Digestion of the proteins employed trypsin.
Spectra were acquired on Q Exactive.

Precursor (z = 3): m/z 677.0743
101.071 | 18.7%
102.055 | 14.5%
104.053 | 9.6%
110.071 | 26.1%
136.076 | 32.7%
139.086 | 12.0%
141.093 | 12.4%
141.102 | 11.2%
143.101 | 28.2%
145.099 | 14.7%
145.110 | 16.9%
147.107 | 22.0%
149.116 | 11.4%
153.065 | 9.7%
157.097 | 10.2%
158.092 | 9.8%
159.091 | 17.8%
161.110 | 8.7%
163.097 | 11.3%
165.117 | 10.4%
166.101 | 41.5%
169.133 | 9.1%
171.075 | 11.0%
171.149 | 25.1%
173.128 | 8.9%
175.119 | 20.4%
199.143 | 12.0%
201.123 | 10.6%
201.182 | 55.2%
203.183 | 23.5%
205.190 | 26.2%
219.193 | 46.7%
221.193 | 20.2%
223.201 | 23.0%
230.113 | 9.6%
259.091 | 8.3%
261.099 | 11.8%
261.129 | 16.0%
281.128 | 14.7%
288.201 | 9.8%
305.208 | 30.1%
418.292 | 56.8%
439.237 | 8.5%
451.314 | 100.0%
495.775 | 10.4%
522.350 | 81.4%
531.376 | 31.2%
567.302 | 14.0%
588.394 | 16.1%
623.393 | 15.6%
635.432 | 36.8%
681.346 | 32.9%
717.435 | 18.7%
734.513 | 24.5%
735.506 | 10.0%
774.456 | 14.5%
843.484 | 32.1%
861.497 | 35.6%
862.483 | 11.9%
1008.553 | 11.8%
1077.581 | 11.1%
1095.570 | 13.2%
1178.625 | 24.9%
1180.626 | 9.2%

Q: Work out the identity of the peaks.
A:
- 102.055: Imm-E
- 305.208: cleaved tag
- 418.292: b1
- 451.314: y1
- 522.350: y2
- 531.376: b2
- 588.394: b3
- 635.432: y3
- 717.435: b4
- 774.456: b5
- 843.484: b6-H2O
- 861.497: b6
- 1008.553: b7
- 1077.581: b8-H2O
- 1178.625: b9-H2O

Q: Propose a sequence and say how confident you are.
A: (itraq8)-ILGEGSFSTVVLAK(itraq8)
Confidence: 99%
Could also be: none found

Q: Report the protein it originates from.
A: 3-phosphoinositide-dependent protein kinase 1 (PDPK1, A0A2P0XJ60), residues 65 to 78.

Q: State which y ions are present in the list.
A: y1, y2 and y3.